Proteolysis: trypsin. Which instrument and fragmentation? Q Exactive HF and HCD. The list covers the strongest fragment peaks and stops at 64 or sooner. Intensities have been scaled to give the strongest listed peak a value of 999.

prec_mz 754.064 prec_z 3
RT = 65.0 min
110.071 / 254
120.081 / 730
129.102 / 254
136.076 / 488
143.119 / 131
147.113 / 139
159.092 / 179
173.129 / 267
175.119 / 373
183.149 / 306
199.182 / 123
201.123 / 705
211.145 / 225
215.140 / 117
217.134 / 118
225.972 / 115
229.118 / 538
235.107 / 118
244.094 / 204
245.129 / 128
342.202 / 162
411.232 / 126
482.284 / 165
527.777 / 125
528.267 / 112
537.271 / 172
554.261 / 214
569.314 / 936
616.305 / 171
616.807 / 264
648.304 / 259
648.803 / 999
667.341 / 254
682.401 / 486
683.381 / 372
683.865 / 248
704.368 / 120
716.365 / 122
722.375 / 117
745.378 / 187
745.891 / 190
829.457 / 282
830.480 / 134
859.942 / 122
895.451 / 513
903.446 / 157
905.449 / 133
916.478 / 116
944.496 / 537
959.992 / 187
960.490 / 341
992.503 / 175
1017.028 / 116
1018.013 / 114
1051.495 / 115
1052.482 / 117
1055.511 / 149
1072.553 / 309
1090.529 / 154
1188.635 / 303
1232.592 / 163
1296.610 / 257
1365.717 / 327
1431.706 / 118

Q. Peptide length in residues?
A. A total of 20 residues.

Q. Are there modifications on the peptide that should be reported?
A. No.

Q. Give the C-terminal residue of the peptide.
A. Arginine (R)

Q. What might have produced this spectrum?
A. DLISLSHEPPVQDFISAVHR
Est. probability: 99%
Competing matches: none in contention

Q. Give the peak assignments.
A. {"immonium H": 110.071, "immonium F": 120.081, "y1": 175.119, "a2": 201.123, "b2": 229.118, "internal QD": 244.094, "b3": 342.202, "y4": 482.284, "y9-H2O++": 527.777, "y9-NH3++": 528.267, "internal PPVQD": 537.271, "y5": 569.314, "y6": 682.401, "b13++": 716.365, "y7": 829.457, "y15++": 859.942, "b8": 895.451, "y16++": 916.478, "y8": 944.496, "y17++": 959.992, "y17++ iso1": 960.490, "b9": 992.503, "y9-NH3": 1055.511, "y9": 1072.553, "b11": 1188.635, "y12": 1365.717, "b13": 1431.706}

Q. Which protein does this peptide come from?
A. Huntingtin (SMAX5B_004948, A0A2U9BSS7), residues 1926 to 1945; it is shared, with other genes numbering 1.